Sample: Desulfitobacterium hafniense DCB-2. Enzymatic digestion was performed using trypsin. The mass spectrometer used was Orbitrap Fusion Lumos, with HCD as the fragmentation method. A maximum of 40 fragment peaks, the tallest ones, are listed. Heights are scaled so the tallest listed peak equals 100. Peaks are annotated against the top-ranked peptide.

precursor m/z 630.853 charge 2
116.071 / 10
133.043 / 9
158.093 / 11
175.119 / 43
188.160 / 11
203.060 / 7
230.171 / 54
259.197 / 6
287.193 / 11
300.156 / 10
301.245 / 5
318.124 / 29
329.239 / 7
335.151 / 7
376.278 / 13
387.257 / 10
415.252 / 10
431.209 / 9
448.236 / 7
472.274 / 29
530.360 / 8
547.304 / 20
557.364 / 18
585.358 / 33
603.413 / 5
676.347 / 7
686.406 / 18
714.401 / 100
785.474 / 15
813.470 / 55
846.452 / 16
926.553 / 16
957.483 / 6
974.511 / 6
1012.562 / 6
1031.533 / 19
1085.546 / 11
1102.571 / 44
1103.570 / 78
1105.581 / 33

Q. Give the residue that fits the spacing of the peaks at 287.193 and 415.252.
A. The difference is 128.059, which corresponds to glutamine (Q), residue mass 128.059.

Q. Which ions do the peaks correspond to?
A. 175.119 = y1; 335.151 = y2; 448.236 = y3; 547.304 = y4; 676.347 = y5; 846.452 = y7; 974.511 = y8; 287.193 = b1; 415.252 = b2; 472.274 = b3; 585.358 = b4; 714.401 = b5; 813.470 = b6; 926.553 = b7; 158.093 = y1-17; 318.124 = y2-17; 431.209 = y3-17; 957.483 = y8-17; 259.197 = a1; 387.257 = a2; 557.364 = a4; 686.406 = a5; 785.474 = a6; 300.156 = GLE internal; 133.043 = Imm-C(cam); 230.171 = whole tag

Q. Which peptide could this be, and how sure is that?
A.
  [TMT6plex]-GQGLEVIC[Carbamidomethyl]R (prob. 99%)

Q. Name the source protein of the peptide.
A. phosphoribosylaminoimidazolesuccinocarboxamide synthase (Dhaf_0799, B8FWX6), residues 92 to 100.

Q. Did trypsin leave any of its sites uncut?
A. None were missed.

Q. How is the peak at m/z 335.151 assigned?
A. What appears at m/z 335.151 is y2, namely the last 2 residues (CR), charge 1+.